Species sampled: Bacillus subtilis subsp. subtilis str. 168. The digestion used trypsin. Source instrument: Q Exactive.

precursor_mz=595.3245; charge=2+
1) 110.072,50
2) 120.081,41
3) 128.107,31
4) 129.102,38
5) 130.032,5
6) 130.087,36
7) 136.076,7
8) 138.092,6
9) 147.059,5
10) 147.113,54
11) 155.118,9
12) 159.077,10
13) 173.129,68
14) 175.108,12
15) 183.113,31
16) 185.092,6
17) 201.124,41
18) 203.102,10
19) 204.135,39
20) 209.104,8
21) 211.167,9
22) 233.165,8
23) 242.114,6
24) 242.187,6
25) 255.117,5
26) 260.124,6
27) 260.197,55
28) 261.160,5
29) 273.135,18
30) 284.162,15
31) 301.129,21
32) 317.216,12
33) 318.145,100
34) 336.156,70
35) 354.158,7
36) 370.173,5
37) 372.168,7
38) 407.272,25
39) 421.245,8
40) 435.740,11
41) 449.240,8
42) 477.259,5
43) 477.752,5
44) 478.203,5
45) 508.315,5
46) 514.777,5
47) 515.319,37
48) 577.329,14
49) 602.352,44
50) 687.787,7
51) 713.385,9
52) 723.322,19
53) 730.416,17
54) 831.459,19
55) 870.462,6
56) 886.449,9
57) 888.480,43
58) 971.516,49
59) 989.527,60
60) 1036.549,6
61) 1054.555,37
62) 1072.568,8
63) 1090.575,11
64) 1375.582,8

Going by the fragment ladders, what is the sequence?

The precursor has m/z 595.3245 and charge 2+, which gives a neutral mass of 1188.634 Da.

y ladder, starting at 19.018 for water plus a proton, read from the C-terminus:
y1 147.113: +128.095 = K
y2 204.135: +57.022 = G
y3 317.216: +113.081 = L/I
y5 515.319: +198.103 = possibly P + T (order not shown)
y6 602.352: +87.033 = S
y7 730.416: +128.064 = Q
y8 831.459: +101.043 = T
y9 888.480: +57.021 = G
y10 989.527: +101.047 = T
y11 1090.575: +101.048 = T
How far from the last y ion to MH+? 99.07 = V

Combined: VTTGTQS[gap 198.103]LGK. These steps give only the mass of each gap. Leu and Ile weigh the same, so both are written L.

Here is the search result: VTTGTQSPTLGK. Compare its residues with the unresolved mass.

- PT: calculated 198.100, observed 198.103
The peptide's calculated mass is 1188.635 Da.

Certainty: very high
Annotated peaks: 147.113 (y1) | 204.135 (y2) | 317.216 (y3) | 515.319 (y5) | 602.352 (y6) | 730.416 (y7) | 831.459 (y8) | 888.480 (y9) | 989.527 (y10) | 1090.575 (y11) | 201.124 (b2) | 129.102 (y1-18) | 130.087 (y1-17) | 713.385 (y7-17) | 870.462 (y9-18) | 435.740 (y9-18^2+) | 971.516 (y10-18) | 1072.568 (y11-18) | 183.113 (b2-18) | 284.162 (b3-18) | 173.129 (a2) | 159.077 (TG internal) | 175.108 (TT-28 internal) | 185.092 (SP internal) | 203.102 (TT internal) | 242.114 (TTG-18 internal) | 260.124 (TTG internal)